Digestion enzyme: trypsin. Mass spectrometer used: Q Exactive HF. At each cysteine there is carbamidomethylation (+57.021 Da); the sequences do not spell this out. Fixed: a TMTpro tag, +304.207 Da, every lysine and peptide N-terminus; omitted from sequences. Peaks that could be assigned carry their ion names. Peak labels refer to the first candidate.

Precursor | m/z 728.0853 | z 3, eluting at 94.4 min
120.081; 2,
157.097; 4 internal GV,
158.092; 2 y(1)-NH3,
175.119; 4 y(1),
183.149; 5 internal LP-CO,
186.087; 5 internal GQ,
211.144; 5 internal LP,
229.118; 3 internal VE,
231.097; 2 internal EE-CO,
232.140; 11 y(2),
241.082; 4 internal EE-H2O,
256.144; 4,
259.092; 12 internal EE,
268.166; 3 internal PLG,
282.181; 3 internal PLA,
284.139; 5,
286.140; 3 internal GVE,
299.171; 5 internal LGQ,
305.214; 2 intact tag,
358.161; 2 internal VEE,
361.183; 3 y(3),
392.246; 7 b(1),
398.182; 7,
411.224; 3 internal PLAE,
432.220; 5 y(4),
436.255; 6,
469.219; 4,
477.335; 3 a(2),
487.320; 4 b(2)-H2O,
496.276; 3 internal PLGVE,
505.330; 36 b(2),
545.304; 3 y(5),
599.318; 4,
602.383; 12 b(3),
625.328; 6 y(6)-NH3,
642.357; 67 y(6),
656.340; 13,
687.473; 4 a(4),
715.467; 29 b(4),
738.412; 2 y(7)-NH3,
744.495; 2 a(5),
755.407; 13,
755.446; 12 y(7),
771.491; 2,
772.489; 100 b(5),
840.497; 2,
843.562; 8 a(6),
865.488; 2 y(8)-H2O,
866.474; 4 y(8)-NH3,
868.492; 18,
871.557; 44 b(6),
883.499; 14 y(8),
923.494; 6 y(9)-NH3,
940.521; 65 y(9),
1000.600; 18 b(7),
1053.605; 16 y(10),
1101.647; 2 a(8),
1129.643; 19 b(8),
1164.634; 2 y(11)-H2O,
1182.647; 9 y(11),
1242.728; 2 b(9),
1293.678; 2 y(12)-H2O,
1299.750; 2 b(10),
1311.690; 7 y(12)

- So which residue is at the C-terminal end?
  Arginine, R.

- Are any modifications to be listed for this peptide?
  None to report.

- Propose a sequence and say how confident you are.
  SLPLGVEELGQLPLAEGR
How sure: 0.99

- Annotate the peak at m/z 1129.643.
  The annotation at m/z 1129.643 is b(8), which stands for the first 8 residues (SLPLGVEE), charge 1+.

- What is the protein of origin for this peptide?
  Regulator of G-protein signaling 14 (Rgs14, O08773), residues 218 to 235.

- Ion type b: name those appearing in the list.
  b1, b2, b3, b4, b5, b6, b7, b8, b9 and b10.

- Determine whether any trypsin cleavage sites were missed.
  None present.